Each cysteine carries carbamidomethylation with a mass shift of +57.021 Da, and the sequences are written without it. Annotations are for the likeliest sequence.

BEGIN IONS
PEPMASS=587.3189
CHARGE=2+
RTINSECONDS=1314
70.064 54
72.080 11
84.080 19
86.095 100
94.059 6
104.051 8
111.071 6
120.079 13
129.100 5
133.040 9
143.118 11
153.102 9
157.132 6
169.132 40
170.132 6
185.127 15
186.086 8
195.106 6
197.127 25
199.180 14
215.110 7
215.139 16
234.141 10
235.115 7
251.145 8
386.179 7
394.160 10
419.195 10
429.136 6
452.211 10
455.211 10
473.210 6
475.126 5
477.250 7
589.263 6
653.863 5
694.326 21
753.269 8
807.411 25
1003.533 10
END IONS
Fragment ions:
y6 694.326
y7 807.411
y9 1003.533
y3-NH3 386.179
y4-NH3 473.210
b2-H2O 153.102
a2 143.118
internal PV-CO 169.132
internal PV 197.127
P immonium 70.064
V immonium 72.080
L/I immonium 86.095
M immonium 104.051
F immonium 120.079
Best hit: GIPVLGFSPMR, highly likely, 90%
Modifications: none; Elemental formula: C54H88N14O13S; Theoretical neutral mass: 1172.6376 Da; Cleavages seen: 3 of 10; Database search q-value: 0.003; Observed mass: 1172.623 Da; Order not fixed by the main ion series: G1-I2, P3-V4, G6-R11

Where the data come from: Cleaved with trypsin. Measurements were performed with 6540 Q-TOF LC/MS as the instrument.